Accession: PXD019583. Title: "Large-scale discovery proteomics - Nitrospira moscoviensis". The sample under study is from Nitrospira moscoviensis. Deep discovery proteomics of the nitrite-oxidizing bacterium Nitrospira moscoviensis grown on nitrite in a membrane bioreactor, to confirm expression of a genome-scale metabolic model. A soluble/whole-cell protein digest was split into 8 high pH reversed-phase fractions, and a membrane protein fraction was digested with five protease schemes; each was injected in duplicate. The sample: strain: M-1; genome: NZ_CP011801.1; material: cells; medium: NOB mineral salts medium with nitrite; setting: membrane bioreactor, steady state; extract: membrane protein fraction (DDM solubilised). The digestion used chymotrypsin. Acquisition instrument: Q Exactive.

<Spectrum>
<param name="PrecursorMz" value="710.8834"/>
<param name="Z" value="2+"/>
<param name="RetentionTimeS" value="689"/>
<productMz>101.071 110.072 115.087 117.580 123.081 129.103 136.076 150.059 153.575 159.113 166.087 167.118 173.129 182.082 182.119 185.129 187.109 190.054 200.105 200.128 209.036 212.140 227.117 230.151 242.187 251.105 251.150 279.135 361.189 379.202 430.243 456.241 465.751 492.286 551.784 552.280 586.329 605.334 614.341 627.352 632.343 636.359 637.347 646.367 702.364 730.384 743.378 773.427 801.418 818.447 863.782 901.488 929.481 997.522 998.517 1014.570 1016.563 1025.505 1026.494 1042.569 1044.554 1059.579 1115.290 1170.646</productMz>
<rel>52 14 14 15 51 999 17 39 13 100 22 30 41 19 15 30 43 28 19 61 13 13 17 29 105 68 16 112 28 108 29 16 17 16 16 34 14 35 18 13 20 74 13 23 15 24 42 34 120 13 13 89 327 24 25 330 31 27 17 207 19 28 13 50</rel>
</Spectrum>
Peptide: SVSRVGGSAQIKTM
Chance of being right: 0.99
Precursor mass error: +1.3 ppm
Intensity explained: 46%
Bond coverage: 9 of 13
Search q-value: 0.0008
Order not fixed by the main ion series: S1-V2, S3-R4, V5-G6, G7-S8
Assignments: 101.071 (Imm-Q); 150.059 (y1); 159.113 (a2); 187.109 (b2); 251.105 (y2); 361.189 (y3-H2O); 379.202 (y3); 430.243 (b4); 456.241 (b10-H2O^2+); 492.286 (y4); 586.329 (b6); 627.352 (b13-H2O^2+); 636.359 (b13^2+); 702.364 (precursor-NH3^2+); 730.384 (b8); 773.427 (a9); 801.418 (b9); 901.488 (a10); 929.481 (b10); 1014.570 (a11); 1042.569 (b11); 1170.646 (b12)